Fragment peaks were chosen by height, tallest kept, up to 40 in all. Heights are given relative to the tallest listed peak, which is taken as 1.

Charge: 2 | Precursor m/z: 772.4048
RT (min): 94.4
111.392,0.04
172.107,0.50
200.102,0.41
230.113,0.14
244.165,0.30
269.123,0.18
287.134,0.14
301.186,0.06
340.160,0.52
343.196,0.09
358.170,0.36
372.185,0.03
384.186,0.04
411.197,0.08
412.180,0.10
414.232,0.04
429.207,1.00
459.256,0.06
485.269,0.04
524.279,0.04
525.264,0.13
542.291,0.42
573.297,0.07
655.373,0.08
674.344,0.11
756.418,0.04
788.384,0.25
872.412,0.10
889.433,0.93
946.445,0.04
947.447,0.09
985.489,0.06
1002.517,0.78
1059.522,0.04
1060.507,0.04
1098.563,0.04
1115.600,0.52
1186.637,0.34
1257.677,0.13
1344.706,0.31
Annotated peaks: {"244.165": "y2", "459.256": "y4", "573.297": "y5", "674.344": "y6", "788.384": "y7", "889.433": "y8", "1002.517": "y9", "1115.600": "y10", "1186.637": "y11", "1257.677": "y12", "1344.706": "y13", "200.102": "b2", "287.134": "b3", "358.170": "b4", "429.207": "b5", "542.291": "b6", "655.373": "b7", "756.418": "b8", "872.412": "y8-NH3", "985.489": "y9-NH3", "269.123": "b3-H2O", "340.160": "b4-H2O", "411.197": "b5-H2O", "524.279": "b6-H2O", "172.107": "a2", "230.113": "int ASA", "343.196": "int SAAL"}
Sequence: [Carbamidomethyl]-AASAALITNTNSQPK
Chance of being right: 0.50
Lower-ranked matches: something unlisted - 0.50

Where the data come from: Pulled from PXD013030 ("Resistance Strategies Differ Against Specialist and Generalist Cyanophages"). Recorded for this sample: organism: Synechococcus; treatment: cyanophage infection. For digestion, trypsin was used. The spectra come from Q Exactive, and fragmentation was by HCD.